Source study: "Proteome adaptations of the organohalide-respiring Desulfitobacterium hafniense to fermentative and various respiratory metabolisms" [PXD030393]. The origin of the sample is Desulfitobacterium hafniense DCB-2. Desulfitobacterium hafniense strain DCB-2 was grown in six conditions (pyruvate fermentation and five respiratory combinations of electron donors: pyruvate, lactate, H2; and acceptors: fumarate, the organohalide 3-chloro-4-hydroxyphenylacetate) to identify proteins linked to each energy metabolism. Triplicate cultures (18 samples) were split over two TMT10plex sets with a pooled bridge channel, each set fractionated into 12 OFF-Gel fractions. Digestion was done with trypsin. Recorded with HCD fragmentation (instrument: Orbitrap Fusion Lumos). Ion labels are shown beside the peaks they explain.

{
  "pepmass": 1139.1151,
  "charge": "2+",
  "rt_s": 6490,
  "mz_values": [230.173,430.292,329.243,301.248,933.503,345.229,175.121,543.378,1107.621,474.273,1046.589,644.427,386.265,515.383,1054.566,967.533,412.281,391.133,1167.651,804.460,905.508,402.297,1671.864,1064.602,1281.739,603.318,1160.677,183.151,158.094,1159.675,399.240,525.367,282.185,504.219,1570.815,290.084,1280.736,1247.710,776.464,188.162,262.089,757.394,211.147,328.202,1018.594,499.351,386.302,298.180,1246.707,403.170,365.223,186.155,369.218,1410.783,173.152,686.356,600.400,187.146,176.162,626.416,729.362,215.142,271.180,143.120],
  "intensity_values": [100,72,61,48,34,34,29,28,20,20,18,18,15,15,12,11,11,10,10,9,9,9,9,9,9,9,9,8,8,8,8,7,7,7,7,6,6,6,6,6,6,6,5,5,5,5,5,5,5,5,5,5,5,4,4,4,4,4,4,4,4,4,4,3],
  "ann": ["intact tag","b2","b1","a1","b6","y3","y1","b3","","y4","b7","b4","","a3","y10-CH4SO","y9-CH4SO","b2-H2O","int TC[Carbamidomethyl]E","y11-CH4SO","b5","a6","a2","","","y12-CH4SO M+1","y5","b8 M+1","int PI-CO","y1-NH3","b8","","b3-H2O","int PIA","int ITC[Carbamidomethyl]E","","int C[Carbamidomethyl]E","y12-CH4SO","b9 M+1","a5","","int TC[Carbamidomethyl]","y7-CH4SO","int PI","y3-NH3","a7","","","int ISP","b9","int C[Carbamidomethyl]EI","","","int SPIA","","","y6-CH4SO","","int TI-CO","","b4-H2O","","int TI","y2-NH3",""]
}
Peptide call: [TMT6plex]-VTITC[Carbamidomethyl]EIISPIAM[Oxidation]EEGLR [99%]
Modified residues: a TMT 6/10/11-plex tag on the N-terminus, carbamidomethylation on C5 and oxidation on M13; Molecular formula: C95[13C]4H170N23[15N]O32S2; Monoisotopic mass: 2276.1959 Da; Backbone bonds with an ion: 13 of 17; Organism: Desulfitobacterium hafniense